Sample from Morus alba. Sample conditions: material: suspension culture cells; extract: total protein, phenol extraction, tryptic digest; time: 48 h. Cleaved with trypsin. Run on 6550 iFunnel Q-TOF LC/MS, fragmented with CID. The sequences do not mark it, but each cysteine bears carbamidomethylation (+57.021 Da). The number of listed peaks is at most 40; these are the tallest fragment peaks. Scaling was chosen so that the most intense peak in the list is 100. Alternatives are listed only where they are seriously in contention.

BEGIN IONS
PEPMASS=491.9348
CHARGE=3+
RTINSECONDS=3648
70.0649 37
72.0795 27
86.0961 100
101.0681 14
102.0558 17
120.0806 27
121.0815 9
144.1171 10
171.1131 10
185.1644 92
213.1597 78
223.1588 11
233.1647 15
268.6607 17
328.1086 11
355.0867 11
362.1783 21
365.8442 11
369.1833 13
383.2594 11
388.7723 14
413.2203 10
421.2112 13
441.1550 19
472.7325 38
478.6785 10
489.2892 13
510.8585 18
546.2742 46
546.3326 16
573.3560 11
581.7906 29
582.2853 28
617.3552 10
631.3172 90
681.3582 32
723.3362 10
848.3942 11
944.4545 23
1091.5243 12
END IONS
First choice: IVVAFPDDGAWKR
Estimated confidence: very high, 99%
Mods: none
Precursor error: +3.4 ppm
Explained intensity: 65%
Bond coverage: 6 of 12
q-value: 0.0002
Measured neutral mass: 1472.783 Da
Stretches of unproven order: I1-V2, P6-D8, G9-A10, W11-R13
Fragment matches: imm P = 70.06, imm V = 72.08, imm L/I = 86.10, imm F = 120.08, internal VA = 171.11, a2 = 185.16, b2 = 213.16, b4 = 383.26, y8²⁺ = 472.73, y3 = 489.29, y9²⁺ = 546.27, y10²⁺ = 581.79, y5 = 617.36, y11²⁺ = 631.32, y8 = 944.45, y9 = 1091.52